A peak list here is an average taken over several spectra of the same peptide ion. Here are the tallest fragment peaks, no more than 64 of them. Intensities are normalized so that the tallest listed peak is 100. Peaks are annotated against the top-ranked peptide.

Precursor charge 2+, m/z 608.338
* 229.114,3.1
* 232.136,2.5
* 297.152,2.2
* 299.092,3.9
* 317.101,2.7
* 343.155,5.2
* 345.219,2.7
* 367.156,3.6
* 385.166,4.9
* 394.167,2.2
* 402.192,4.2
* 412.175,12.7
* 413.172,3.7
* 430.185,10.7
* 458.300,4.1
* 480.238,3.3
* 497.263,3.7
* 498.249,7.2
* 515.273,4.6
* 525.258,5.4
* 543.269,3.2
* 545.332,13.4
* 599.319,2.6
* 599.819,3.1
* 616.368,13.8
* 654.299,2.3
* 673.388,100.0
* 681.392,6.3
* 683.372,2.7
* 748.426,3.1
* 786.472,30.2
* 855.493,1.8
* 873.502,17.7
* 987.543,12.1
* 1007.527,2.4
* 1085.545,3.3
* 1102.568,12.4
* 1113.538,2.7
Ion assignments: 673.39 = y7, 786.47 = y8, 873.50 = y9, 616.37 = y6, 545.33 = y5, 412.18 = b4-H2O, 1102.57 = y11, 987.54 = y10, 430.19 = b4, 525.26 = b5-H2O, 343.16 = b3, 515.27 = a5, 402.19 = a4, 458.30 = y4, 299.09 = DNS-H2O internal, 413.17 = b4-H2O 13C, 1085.55 = y11-NH3, 543.27 = b5, 229.11 = b2, 599.82 = parent-NH3^2, 317.10 = DNS internal, 345.22 = y3, 599.32 = parent-H2O^2, 232.14 = y2, 654.30 = b7-NH3, 855.49 = y9-H2O
Rank 1: IDNSIGASLIGR, probability 0.99
PTMs: none | Elemental formula: C51H90N16O18 | Monoisotopic mass: 1214.6619 Da | Matched intensity: 86%

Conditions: Sample species: Zea mays. Fragmentation was done with CID.